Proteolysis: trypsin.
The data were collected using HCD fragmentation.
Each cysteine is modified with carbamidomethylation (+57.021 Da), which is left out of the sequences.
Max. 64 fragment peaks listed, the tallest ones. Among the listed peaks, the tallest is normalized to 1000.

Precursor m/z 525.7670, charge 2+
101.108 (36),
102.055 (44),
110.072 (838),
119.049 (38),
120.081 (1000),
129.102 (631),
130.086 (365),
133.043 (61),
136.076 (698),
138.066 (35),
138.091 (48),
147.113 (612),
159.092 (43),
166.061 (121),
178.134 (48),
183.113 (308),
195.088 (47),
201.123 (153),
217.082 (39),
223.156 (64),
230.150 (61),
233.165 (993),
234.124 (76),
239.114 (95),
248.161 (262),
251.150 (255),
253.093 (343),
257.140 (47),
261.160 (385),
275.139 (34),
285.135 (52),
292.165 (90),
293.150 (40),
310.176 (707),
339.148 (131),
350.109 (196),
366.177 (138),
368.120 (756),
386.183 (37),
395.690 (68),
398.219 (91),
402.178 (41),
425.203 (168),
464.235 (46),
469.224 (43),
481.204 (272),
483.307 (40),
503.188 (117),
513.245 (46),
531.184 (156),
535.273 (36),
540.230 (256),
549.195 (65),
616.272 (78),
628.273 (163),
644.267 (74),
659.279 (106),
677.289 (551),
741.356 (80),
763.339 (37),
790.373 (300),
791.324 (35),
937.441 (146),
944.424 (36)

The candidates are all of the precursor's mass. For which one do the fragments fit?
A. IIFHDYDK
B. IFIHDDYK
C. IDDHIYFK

(B)
Ion types: b and y; matched: 7 for A, 12 for B and 4 for C.

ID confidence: 99%
Marked peaks:
101.108 → K immonium
110.072 → H immonium
120.081 → F immonium
129.102 → y1-H2O
130.086 → y1-NH3
136.076 → Y immonium
147.113 → y1
223.156 → int(IH-CO)
233.165 → a2
251.150 → int(IH)
253.093 → int(HD)
261.160 → b2
292.165 → y2-H2O
293.150 → y2-NH3
310.176 → y2
339.148 → y5(2+)
366.177 → int(IHD)
368.120 → int(HDD)
395.690 → y6(2+)
398.219 → int(FIH)
425.203 → y3
469.224 → y7(2+)
481.204 → int(IHDD)
513.245 → int(FIHD)
531.184 → int(HDDY)
540.230 → y4
659.279 → y5-H2O
677.289 → y5
741.356 → b6
790.373 → y6
937.441 → y7